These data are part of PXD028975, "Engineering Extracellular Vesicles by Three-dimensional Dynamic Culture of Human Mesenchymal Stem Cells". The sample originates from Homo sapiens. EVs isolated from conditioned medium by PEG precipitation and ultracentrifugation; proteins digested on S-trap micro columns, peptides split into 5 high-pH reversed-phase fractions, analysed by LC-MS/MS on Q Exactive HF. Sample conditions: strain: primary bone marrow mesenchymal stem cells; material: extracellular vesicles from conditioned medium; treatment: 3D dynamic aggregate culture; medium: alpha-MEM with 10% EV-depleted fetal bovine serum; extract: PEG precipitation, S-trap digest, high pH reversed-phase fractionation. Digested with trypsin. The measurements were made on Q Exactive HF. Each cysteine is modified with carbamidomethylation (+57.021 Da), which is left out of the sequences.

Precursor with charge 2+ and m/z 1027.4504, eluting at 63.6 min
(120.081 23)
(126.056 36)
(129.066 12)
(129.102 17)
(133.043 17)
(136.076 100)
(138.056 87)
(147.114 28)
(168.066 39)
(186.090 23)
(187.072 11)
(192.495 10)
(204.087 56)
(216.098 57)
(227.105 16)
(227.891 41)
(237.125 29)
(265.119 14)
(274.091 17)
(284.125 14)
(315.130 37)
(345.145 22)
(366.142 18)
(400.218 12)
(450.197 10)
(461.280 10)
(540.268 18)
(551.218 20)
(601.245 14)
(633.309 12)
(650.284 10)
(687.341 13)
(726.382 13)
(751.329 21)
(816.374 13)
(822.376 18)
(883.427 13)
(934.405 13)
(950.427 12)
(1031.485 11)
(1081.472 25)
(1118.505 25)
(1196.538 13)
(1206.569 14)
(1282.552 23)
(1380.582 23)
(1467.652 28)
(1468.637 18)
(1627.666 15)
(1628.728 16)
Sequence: DAPEGGFDAIMQATVCDEK
Estimated confidence: high
Could also be: none in contention
Mods: only the fixed ones | Formula: C85H132N22O33S2 | Theoretical neutral mass: 2052.8769 Da | Error: +4.6 ppm | Taxon: Homo sapiens | Precursor neutral mass: 2052.886 Da
Labelled peaks:
147.11 y1
551.22 y4
650.28 y5
751.33 y6
822.38 y7
950.43 y8
1081.47 y9
633.31 y11++
934.41 y17++
187.07 b2
284.13 b3
129.10 y1-H2O
120.08 immonium F
133.04 immonium C(cam)